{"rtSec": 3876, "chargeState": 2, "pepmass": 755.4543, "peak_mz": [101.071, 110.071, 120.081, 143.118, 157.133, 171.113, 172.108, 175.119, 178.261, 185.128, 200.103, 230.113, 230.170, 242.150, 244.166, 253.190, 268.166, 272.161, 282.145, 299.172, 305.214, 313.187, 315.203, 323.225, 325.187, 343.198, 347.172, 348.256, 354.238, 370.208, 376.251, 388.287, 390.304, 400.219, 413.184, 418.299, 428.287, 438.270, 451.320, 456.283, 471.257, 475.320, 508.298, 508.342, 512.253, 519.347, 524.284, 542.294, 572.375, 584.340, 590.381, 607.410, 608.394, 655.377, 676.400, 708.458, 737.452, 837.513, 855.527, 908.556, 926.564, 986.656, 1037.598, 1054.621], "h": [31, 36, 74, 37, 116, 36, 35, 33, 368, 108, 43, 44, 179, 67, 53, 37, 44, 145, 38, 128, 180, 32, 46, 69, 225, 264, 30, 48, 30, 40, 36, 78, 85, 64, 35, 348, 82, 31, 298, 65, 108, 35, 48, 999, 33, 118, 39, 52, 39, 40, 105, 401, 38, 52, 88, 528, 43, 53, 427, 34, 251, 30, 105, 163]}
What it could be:
* AITGIQAFTVGK[TMTpro] (0.99)
Modifications: a TMTpro tag on K12
Bond coverage: 9 of 11
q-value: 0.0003
Protein: Glutaryl-CoA dehydrogenase, mitochondrial (Gcdh, Q60759)
Protein positions: 427-438
Organism: Mus musculus
What each peak is:
m/z 101.071: Q immonium
m/z 120.081: F immonium
m/z 143.118: GI-CO internal
m/z 157.133: a2
m/z 171.113: GI internal
m/z 172.108: QA-CO internal
m/z 185.128: b2
m/z 200.103: QA internal
m/z 242.150: IQ internal
m/z 268.166: b3-H2O
m/z 272.161: ITG internal
m/z 299.172: GIQ internal
m/z 305.214: intact tag
m/z 313.187: IQA internal
m/z 315.203: a4
m/z 325.187: b4-H2O
m/z 343.198: b4
m/z 347.172: QAF internal
m/z 370.208: GIQA internal
m/z 400.219: TGIQ internal
m/z 428.287: a5
m/z 438.270: b5-H2O
m/z 451.320: y1
m/z 456.283: b5
m/z 508.342: y2
m/z 584.340: b6
m/z 590.381: y3-NH3
m/z 607.410: y3
m/z 655.377: b7
m/z 708.458: y4
m/z 837.513: y5-H2O
m/z 855.527: y5
m/z 908.556: y6-H2O
m/z 926.564: y6
m/z 1037.598: y7-NH3
m/z 1054.621: y7

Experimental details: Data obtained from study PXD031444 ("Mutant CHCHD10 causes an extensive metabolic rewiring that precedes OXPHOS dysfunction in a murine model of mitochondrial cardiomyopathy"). This one is from Mus musculus. Sample details: material: heart. The proteins had been digested by trypsin. Instrument and fragmentation method: Orbitrap Fusion Lumos, HCD.